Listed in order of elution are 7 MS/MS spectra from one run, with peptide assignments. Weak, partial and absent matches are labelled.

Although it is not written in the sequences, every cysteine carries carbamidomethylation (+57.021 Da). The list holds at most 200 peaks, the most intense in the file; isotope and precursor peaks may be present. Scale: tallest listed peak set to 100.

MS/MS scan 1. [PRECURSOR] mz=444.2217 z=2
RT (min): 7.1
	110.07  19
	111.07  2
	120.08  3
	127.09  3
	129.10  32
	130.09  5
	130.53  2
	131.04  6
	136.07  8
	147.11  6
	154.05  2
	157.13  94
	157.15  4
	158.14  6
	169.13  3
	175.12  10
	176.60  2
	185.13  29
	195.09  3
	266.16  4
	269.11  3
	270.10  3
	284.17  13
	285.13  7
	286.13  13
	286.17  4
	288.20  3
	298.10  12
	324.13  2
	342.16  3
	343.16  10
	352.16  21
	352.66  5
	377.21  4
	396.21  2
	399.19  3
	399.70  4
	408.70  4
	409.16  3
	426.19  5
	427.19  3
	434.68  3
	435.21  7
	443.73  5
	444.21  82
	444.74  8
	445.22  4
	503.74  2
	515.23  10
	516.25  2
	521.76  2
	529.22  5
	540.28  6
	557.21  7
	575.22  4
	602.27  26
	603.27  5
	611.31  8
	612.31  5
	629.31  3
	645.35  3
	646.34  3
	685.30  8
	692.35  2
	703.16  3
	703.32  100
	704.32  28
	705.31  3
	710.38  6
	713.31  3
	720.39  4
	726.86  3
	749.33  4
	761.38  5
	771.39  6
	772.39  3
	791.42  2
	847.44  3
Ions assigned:
Imm-H 110.07
Imm-H isotope 111.07
y1-H2O+ 129.10
y1-NH3+ 130.09
y1+ 147.11
a2+ 157.13
a2+ isotope 158.14
b2+ 185.13
y2-H2O+ 266.16
int CH-CO 270.10
y2+ 284.17
b3+ 286.17
int CH 298.10
y6-H2O++ 343.16
y6++ 352.16
y6++ isotope 352.66
y7-H2O++ 399.70
y7++ 408.70
p-H2O++ 435.21
y4+ 515.23
y5+ 602.27
y5+ isotope 603.27
y6-H2O+ 685.30
y6+ 703.32
y6+ isotope 704.32
Peptide: AITSACHK - 99%
Bond coverage: 6 of 7
Peptide ends: one end was not made by the enzyme

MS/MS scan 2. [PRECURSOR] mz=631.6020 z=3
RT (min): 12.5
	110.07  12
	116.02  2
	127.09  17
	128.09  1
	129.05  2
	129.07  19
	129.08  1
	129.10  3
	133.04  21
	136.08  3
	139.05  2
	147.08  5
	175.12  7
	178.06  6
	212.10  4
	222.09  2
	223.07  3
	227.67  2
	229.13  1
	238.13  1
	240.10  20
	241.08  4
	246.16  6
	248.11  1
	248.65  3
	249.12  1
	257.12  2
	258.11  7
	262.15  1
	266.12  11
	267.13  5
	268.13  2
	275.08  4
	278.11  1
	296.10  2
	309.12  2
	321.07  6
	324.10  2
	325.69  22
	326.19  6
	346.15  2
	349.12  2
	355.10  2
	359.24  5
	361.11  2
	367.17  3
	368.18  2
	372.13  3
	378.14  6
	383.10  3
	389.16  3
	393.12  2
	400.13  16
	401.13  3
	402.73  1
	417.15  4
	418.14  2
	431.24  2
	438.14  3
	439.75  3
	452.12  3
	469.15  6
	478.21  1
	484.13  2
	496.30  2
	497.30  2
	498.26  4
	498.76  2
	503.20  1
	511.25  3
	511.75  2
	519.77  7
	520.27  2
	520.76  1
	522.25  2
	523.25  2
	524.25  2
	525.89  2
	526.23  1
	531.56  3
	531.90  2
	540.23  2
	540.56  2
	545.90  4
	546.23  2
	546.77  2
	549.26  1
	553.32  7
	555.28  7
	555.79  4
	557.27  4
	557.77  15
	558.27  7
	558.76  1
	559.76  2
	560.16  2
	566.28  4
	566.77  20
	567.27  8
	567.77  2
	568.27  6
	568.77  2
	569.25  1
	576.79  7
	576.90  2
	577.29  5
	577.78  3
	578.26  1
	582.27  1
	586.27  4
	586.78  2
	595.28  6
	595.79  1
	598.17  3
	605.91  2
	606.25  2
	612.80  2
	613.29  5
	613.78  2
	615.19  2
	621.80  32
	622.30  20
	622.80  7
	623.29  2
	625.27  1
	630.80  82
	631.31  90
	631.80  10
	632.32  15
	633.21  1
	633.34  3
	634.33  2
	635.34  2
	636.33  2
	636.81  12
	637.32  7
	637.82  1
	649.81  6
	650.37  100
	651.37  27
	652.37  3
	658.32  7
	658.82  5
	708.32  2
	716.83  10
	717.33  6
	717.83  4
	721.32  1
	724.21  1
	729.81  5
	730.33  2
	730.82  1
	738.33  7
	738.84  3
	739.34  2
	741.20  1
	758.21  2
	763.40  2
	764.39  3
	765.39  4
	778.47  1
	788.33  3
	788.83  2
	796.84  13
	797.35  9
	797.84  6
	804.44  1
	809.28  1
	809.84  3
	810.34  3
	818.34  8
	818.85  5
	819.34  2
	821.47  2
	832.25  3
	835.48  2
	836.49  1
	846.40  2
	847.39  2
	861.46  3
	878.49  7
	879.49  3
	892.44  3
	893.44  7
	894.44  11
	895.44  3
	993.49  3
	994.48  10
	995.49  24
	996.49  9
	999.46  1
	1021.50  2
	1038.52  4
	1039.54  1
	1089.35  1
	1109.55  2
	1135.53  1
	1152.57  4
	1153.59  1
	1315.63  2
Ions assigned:
Imm-H 110.07
Imm-C(cam) 133.04
Imm-Y 136.08
y1+ 175.12
y2-NH3+ 229.13
b2-H2O+ 240.10
b2-NH3+ 241.08
y2+ 246.16
y4++ 248.65
b2+ 258.11
int NC 275.08
int YN 278.11
int CY-CO 296.10
int CC 321.07
int CY 324.10
y6++ 325.69
y6++ isotope 326.19
y3+ 359.24
int CGK[+43.0058] 389.16
b3-H2O+ 400.13
b3-H2O+ isotope 401.13
y7-NH3++ 402.73
b3+ 418.14
y8-NH3++ 431.24
int CYN 438.14
y8++ 439.75
y4+ 496.30
y4+ isotope 497.30
int NCGK[+43.0058] 503.20
y9-NH3++ 511.25
y9-NH3++ isotope 511.75
y9++ 519.77
y9++ isotope 520.27
y9++ 2nd isotope 520.76
y13+++ 545.90
y13+++ isotope 546.23
y5+ 553.32
b4-H2O+ 560.16
y10++ 576.79
y10++ isotope 577.29
y10++ 2nd isotope 577.78
int CCYN 598.17
y6-NH3+ 633.34
y11-NH3++ 649.81
y6+ 650.37
y6+ isotope 651.37
y6+ 2nd isotope 652.37
y11++ 658.32
y11++ isotope 658.82
b5-NH3+ 724.21
y12-NH3++ 729.81
y12++ 738.33
y12++ isotope 738.84
y12++ 2nd isotope 739.34
y7-NH3+ 804.44
y13-NH3++ 809.84
y13-NH3++ isotope 810.34
y13++ 818.34
y13++ isotope 818.85
y13++ 2nd isotope 819.34
y7+ 821.47
y8-NH3+ 861.46
y8+ 878.49
y8+ isotope 879.49
y9-NH3+ 1021.50
y9+ 1038.52
y9+ isotope 1039.54
y10-NH3+ 1135.53
y10+ 1152.57
y11+ 1315.63
Peptide: EQCCYNCGK[+43.0058]PGHLAR - 90%
Bond coverage: 13 of 14

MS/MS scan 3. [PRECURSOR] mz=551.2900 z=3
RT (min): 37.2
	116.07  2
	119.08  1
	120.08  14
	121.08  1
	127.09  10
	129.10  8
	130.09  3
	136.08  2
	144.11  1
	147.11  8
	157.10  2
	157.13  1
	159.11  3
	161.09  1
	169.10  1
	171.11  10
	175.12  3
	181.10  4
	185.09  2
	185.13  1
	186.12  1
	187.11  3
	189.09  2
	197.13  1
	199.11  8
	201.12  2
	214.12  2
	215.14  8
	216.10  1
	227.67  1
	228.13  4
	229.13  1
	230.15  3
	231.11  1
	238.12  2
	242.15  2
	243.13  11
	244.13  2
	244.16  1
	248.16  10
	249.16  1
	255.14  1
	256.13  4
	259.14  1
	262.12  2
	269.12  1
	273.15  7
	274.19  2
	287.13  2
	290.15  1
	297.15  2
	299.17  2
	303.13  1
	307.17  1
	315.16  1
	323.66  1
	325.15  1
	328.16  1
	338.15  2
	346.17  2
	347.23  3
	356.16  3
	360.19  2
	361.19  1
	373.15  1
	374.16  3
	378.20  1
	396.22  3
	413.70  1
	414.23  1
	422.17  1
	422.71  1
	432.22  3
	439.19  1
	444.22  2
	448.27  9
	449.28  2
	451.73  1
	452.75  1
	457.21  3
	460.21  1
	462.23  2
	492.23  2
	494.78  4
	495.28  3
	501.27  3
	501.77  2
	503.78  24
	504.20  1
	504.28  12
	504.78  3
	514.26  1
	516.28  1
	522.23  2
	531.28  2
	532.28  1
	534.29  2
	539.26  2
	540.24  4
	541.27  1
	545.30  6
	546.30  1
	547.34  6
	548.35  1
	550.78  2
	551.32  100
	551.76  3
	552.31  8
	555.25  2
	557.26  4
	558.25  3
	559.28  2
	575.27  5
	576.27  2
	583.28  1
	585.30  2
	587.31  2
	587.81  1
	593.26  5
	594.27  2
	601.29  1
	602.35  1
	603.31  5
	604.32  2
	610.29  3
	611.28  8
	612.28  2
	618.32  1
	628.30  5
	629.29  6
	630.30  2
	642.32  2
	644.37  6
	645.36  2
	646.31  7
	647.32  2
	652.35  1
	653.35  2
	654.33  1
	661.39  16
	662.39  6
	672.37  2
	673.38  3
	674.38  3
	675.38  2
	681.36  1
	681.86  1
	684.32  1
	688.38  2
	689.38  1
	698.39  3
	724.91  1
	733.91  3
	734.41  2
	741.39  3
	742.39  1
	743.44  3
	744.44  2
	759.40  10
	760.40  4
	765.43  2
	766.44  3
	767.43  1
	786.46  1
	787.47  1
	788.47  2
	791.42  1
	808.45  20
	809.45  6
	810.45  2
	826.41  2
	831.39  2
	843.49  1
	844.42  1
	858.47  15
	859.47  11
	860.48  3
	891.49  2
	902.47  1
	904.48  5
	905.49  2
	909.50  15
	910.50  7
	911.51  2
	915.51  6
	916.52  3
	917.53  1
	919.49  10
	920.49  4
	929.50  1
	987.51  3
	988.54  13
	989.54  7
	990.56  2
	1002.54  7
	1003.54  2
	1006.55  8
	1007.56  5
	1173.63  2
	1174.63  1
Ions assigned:
y2-NH3++ 116.07
Imm-F 120.08
Imm-F isotope 121.08
y1-H2O+ 129.10
y1-NH3+ 130.09
y1+ 147.11
int ST-CO 161.09
int AP 169.10
int PT-CO 171.11
int PT-H2O 181.10
int NV-CO 186.12
int ST 189.09
int PT 199.11
int VT 201.12
int NV 214.12
int TGG 216.10
y2-H2O+ 230.15
y2+ 248.16
b2-H2O+ 255.14
b2-NH3+ 256.13
int K[+43.0058]S 259.14
int FN 262.12
b2+ 273.15
int TGGA 287.13
int NVT-H2O 297.15
int STGG 303.13
int NVT 315.16
b7++ 323.66
int PTF-H2O 328.16
int PTF 346.17
y3+ 347.23
b3+ 360.19
int FNV 361.19
y7-NH3++ 396.22
b9-H2O++ 413.70
b9++ 422.71
y4+ 448.27
y4+ isotope 449.28
int PTFN 460.21
int TFNV 462.23
y9-H2O++ 494.78
y9-H2O++ isotope 495.28
y9++ 503.78
y9++ isotope 504.28
y9++ 2nd isotope 504.78
y5+ 547.34
y5+ isotope 548.35
b6-H2O+ 557.26
b6-NH3+ 558.25
int PTFNV 559.28
b6+ 575.27
b6+ isotope 576.27
y12-H2O++ 587.31
y12-H2O++ isotope 587.81
a7+ 618.32
b7-H2O+ 628.30
b7-NH3+ 629.29
b7+ 646.31
y6+ 661.39
y6+ isotope 662.39
y14-H2O++ 681.36
y14-H2O++ isotope 681.86
y7-NH3+ 791.42
y7+ 808.45
y7+ isotope 809.45
y7+ 2nd isotope 810.45
b9+ 844.42
y8-H2O+ 891.49
y8+ 909.50
y8+ isotope 910.50
y8+ 2nd isotope 911.51
y9-H2O+ 988.54
y9-H2O+ isotope 989.54
y9+ 1006.55
y9+ isotope 1007.56
y12-H2O+ 1173.63
y12-H2O+ isotope 1174.63
Peptide: TK[+43.0058]STGGAPTFNVTVTK - 90%
Bond coverage: 12 of 15

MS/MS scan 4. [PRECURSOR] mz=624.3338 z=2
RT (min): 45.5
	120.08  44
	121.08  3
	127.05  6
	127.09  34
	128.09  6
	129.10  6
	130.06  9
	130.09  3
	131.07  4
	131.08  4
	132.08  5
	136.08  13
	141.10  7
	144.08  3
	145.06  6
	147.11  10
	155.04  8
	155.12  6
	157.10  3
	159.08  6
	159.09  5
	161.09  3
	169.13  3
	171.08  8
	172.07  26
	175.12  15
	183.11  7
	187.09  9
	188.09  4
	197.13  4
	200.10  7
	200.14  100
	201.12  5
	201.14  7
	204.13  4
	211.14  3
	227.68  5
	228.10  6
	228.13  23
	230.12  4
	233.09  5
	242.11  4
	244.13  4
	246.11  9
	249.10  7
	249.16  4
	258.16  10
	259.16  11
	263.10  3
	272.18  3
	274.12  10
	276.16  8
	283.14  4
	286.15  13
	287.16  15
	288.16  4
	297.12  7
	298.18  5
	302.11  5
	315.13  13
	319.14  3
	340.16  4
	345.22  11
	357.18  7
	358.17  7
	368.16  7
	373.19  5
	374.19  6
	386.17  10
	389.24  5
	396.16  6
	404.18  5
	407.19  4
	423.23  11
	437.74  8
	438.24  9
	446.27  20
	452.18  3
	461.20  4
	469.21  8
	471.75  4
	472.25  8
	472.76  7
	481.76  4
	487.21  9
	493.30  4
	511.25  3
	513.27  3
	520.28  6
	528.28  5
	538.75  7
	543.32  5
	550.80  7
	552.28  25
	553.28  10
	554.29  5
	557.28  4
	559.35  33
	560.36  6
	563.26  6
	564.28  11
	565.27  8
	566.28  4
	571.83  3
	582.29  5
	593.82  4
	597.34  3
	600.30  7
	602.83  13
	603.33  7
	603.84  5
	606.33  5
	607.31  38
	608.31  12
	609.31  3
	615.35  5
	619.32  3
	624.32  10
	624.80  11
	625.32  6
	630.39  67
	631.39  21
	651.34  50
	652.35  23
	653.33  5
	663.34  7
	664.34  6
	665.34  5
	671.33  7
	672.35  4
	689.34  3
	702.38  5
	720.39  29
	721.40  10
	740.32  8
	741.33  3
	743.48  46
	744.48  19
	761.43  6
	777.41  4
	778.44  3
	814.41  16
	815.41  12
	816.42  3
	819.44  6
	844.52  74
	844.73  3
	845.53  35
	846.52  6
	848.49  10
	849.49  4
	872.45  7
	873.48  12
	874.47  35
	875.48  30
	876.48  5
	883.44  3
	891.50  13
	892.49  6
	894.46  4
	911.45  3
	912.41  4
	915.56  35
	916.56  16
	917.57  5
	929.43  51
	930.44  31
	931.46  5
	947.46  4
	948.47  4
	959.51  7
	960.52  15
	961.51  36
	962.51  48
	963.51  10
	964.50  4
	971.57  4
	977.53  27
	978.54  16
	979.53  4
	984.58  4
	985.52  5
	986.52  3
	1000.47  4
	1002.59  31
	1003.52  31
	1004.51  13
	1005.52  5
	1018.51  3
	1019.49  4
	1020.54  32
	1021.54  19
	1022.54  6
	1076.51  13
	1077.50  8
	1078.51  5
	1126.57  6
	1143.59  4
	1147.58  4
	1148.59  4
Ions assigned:
y1-H2O+ 129.10
y1-NH3+ 130.09
y1+ 147.11
a2+ 200.14
a2+ isotope 201.14
b2+ 228.13
y2+ 276.16
b3+ 357.18
y3+ 389.24
y7-NH3++ 437.74
y7-NH3++ isotope 438.24
b4-NH3+ 511.25
y4+ 520.28
b4+ 528.28
y5+ 607.31
y5+ isotope 608.31
y5+ 2nd isotope 609.31
y6-H2O+ 702.38
y6+ 720.39
y6+ isotope 721.40
y7-H2O+ 873.48
y7-NH3+ 874.47
y7-NH3+ isotope 875.48
y7-NH3+ 2nd isotope 876.48
y7+ 891.50
y8-NH3+ 1003.52
y8+ 1020.54
y8+ isotope 1021.54
y8+ 2nd isotope 1022.54
Peptide: NIEK[+43.0058]ISMLEK - 90%
Bond coverage: 8 of 9

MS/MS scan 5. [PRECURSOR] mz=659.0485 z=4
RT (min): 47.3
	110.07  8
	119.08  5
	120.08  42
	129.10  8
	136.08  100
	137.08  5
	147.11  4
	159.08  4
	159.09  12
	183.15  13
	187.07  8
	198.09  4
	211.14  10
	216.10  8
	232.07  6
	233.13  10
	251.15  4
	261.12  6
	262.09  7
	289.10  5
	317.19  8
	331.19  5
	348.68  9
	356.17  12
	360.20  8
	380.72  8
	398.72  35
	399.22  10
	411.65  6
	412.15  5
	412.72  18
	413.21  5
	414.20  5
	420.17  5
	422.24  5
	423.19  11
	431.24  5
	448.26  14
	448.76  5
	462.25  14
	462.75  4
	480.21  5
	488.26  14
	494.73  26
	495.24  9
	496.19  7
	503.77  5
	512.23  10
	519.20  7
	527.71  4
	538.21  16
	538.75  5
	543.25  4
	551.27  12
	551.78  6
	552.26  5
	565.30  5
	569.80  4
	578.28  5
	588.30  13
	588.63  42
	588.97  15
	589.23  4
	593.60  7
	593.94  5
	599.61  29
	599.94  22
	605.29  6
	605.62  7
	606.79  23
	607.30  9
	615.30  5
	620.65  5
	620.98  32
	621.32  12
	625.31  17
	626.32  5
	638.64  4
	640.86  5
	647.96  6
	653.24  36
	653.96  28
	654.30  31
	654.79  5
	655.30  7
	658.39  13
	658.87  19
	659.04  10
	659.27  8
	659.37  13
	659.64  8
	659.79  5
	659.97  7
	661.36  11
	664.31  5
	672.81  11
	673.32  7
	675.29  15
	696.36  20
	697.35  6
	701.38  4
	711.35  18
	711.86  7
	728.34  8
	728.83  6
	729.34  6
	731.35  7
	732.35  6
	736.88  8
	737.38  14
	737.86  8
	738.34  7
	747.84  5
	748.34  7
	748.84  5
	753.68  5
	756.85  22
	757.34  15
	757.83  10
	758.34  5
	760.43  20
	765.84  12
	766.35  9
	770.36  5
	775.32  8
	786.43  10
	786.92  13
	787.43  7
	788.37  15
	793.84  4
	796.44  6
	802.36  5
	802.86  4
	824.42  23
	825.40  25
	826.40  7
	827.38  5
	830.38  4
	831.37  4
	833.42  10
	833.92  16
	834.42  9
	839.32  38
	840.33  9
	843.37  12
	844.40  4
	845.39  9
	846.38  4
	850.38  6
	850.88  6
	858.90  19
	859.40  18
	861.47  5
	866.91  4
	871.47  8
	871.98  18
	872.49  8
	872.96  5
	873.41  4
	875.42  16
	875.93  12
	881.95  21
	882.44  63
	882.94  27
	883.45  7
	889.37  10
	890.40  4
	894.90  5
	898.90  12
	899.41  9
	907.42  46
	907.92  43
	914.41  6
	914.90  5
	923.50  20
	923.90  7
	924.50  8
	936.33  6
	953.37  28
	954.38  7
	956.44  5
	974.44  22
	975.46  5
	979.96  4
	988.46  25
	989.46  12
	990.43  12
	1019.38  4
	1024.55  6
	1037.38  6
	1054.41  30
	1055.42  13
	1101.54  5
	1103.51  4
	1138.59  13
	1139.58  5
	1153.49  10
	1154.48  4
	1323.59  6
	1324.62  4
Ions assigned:
Imm-H 110.07
Imm-F 120.08
Imm-Y 136.08
Imm-Y isotope 137.08
b2+ 262.09
y6++ 348.68
y3+ 360.20
int GE[-18.0106]DQ 412.15
y7++ 413.21
b7-H2O++ 414.20
y4+ 488.26
y8++ 494.73
y8++ isotope 495.24
b4+ 512.23
y9++ 551.27
y9++ isotope 551.78
b9-H2O++ 552.26
y10-NH3++ 606.79
y10-NH3++ isotope 607.30
y10++ 615.30
y5+ 625.31
y5+ isotope 626.32
p-NH3++++ 654.79
y11-NH3++ 664.31
y11++ 672.81
y11++ isotope 673.32
b5+ 675.29
y6+ 696.36
y12++ 728.34
y13-H2O++ 747.84
y13-NH3++ 748.34
y13-NH3++ isotope 748.84
y19+++ 753.68
y13++ 756.85
y13++ isotope 757.34
b6-H2O+ 770.36
b6+ 788.37
y7+ 825.40
b7-H2O+ 827.38
y14++ 830.38
b7+ 845.39
y15++ 894.90
y16-H2O++ 914.41
y16-H2O++ isotope 914.90
b8-H2O+ 956.44
b8+ 974.44
y17++ 979.96
y8+ 988.46
y8+ isotope 989.46
y9+ 1101.54
b9-H2O+ 1103.51
Peptide: TCLHYLGEFGE[-18.0106]DQIYEAHQQGR - 70% or TCLHYLGEFGED[-18.0106]QIYEAHQQGR - 15%
The doubt is over which residue is modified.

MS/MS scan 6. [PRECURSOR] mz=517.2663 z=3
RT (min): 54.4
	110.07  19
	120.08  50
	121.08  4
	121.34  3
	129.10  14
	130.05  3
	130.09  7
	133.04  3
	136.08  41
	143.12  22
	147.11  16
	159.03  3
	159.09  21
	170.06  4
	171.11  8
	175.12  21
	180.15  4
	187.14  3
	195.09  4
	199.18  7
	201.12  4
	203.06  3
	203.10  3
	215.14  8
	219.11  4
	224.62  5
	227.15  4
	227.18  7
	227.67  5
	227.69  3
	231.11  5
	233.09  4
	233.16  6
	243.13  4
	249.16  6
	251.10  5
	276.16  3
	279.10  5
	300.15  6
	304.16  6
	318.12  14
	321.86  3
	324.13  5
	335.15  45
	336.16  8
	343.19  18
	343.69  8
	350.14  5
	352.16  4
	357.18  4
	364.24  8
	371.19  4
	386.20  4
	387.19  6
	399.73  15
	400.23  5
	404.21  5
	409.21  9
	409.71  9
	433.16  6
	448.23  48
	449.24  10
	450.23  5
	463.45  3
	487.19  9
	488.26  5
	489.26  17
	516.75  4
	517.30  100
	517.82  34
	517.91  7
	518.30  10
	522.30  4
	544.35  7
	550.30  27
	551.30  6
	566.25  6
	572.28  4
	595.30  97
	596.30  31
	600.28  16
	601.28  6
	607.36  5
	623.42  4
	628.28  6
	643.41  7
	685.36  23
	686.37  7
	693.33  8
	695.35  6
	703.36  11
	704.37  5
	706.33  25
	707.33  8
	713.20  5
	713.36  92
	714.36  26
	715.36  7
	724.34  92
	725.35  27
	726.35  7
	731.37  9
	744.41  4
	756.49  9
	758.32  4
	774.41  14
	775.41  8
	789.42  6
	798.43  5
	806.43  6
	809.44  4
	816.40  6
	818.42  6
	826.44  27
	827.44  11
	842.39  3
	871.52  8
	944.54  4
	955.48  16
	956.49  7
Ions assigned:
Imm-H 110.07
Imm-F 120.08
Imm-F isotope 121.08
Imm-C(cam) 133.04
Imm-Y 136.08
y1+ 175.12
int HG 195.09
a2+ 199.18
int IE-CO 215.14
y3++ 224.62
b2+ 227.18
int IE 243.13
y2-NH3+ 318.12
int HGE 324.13
y2+ 335.15
b6++ 357.18
b3+ 364.24
y3+ 448.23
y3+ isotope 449.24
int HGEY 487.19
b5+ 550.30
b5+ isotope 551.30
y4+ 595.30
y4+ isotope 596.30
a6+ 685.36
a6+ isotope 686.37
b6-H2O+ 695.35
y5-H2O+ 706.33
y5-H2O+ isotope 707.33
b6+ 713.36
b6+ isotope 714.36
b6+ 2nd isotope 715.36
y5+ 724.34
y5+ isotope 725.35
y5+ 2nd isotope 726.35
b7+ 826.44
b7+ isotope 827.44
b8+ 955.48
b8+ isotope 956.49
Peptide: ILHGEYIEFICR - 99%
Bond coverage: 9 of 11
Peptide ends: one end was not made by the enzyme

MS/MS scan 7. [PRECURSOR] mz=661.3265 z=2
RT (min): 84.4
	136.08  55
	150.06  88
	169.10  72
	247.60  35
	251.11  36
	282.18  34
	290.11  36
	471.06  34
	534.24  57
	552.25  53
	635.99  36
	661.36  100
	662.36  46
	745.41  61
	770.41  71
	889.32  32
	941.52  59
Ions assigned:
Imm-Y 136.08
y1+ 150.06
b2+ 169.10
y2+ 251.11
b3+ 282.18
y3-H2O+ 290.11
y5-H2O+ 534.24
y5+ 552.25
b7+ 770.41
Peptide: APLPDLYPFGTM - 90%
Bond coverage: 5 of 11
Peptide ends: one end was not made by the enzyme

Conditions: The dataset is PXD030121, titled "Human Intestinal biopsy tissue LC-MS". The material is from Homo sapiens. Conditions of this sample: material: colon biopsy tissue; clinical group: severe ulcerative colitis; treatment: none (no infliximab history). Protease for the digest: trypsin. Data were collected with HCD fragmentation on Orbitrap Exploris 480.